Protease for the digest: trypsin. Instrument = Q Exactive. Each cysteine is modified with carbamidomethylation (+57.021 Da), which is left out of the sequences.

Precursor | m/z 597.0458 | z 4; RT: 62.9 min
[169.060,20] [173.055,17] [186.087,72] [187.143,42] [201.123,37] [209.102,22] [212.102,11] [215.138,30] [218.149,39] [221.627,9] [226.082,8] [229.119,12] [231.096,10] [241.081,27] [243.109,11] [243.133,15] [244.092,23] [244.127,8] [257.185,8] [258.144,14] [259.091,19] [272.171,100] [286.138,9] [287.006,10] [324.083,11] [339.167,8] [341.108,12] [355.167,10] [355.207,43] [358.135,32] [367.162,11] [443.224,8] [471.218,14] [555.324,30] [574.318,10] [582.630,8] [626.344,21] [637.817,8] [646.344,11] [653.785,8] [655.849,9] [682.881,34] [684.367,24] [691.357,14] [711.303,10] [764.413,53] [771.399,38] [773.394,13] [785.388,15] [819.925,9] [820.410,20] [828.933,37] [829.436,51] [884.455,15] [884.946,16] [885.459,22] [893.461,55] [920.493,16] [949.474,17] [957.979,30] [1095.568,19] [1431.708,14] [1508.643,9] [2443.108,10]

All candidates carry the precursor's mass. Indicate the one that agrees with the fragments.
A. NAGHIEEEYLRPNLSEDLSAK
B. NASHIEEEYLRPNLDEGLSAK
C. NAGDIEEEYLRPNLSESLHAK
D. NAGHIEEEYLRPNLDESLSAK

It is C, NAGDIEEEYLRPNLSESLHAK.

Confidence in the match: 0.99
Peak annotations:
169.060,b2-NH3
173.055,internal GD
186.087,b2
201.123,y2-NH3
209.102,internal HA
212.102,internal PN
215.138,internal IE-CO
218.149,y2
226.082,b3-NH3
229.119,internal DI
231.096,internal EE-CO
241.081,internal EE-H2O
243.109,b3
243.133,internal IE
244.092,internal AGD
259.091,internal EE
286.138,internal GDI
341.108,b4-NH3
355.207,y3
358.135,b4
443.224,a5
471.218,b5
555.324,y5
626.344,y11^2
682.881,y12^2
684.367,y6
711.303,b7-H2O
764.413,y13^2
771.399,y7
819.925,y14-H2O^2
828.933,y14^2
829.436,y14^2+i
884.455,y15-H2O^2
884.946,y15-NH3^2
893.461,y15^2
949.474,y16-NH3^2
957.979,y16^2
1095.568,y10